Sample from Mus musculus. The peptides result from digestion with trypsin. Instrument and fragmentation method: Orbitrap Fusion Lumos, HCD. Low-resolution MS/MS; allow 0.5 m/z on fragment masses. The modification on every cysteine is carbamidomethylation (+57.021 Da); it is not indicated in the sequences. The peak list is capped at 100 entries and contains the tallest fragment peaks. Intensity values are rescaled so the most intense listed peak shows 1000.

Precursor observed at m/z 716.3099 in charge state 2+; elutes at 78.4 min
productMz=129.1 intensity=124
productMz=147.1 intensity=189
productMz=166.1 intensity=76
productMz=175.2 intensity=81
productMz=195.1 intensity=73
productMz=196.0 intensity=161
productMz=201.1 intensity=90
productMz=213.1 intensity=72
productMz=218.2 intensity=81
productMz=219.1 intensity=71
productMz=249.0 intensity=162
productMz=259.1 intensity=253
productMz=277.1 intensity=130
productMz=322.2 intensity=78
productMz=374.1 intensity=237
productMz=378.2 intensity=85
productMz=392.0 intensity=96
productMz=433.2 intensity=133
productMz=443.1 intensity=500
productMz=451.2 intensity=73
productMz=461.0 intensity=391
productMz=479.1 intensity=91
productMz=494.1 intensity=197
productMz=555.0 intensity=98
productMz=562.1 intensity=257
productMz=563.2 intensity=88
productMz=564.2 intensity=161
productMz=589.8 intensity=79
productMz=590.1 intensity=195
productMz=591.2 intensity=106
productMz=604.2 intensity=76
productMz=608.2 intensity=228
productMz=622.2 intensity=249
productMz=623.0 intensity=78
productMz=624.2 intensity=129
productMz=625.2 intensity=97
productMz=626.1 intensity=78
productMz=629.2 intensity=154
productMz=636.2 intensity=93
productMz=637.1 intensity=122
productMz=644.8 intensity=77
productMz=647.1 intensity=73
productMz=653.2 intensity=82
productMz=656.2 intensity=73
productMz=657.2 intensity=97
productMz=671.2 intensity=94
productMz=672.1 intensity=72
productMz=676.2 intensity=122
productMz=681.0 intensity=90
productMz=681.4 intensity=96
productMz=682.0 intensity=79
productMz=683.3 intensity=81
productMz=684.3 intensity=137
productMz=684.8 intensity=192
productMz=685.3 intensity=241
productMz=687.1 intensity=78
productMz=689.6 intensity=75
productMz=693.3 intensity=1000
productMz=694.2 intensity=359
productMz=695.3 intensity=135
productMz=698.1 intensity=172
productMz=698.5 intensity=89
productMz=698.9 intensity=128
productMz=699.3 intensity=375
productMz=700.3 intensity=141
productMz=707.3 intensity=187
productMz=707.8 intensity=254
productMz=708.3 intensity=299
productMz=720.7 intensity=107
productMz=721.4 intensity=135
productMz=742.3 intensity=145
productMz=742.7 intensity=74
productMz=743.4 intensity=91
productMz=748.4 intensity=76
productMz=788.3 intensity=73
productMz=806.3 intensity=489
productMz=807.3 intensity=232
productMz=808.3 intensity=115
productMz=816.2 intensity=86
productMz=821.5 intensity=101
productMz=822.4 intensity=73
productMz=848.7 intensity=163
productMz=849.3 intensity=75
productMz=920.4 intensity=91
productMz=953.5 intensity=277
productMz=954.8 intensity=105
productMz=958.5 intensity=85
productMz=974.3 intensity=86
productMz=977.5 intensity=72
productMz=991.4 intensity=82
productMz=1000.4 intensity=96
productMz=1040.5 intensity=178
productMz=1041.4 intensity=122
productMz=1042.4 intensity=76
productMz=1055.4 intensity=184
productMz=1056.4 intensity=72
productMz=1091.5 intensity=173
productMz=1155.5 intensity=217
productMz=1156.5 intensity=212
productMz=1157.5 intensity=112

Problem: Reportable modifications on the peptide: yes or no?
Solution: Yes - oxidation on M2 and oxidation on M9.

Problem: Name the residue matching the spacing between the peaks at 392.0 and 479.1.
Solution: The residue mass of serine (S) is 87.0, which matches the gap of 87.1.

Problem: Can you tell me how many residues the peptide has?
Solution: Peptide length = 12 residues.

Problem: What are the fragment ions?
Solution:
693.3,y6
806.3,y7
461.0,b4-18
694.2,y6+i
953.5,y8
259.1,b2-18
622.2,y5
374.1,b3-18
807.3,y7+i
608.2,b5-18
1155.5,y10
494.1,y4
147.1,y1
707.3,precursor-18^2
1040.5,y9
249.0,a2
277.1,b2
129.1,y1-18
1041.4,y9+i
676.2,y6-17
392.0,b3
920.4,b8-18
479.1,b4
201.1,y2-17
218.2,y2
604.2,y5-18
451.2,a4
788.3,y7-18

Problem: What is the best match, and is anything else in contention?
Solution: EM(ox)DSFLAQM(ox)EAK
Confidence: confident

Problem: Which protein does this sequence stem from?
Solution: DnaJ homolog subfamily C member 9 (Dnajc9, Q91WN1), residues 230 to 241.

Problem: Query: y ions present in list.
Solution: y1, y2, y4, y5, y6, y7, y8, y9 and y10.

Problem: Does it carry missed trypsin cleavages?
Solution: There are none.

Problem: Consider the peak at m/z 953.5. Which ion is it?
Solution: m/z 953.5: y8, the last 8 residues (FLAQMEAK), charge 1+.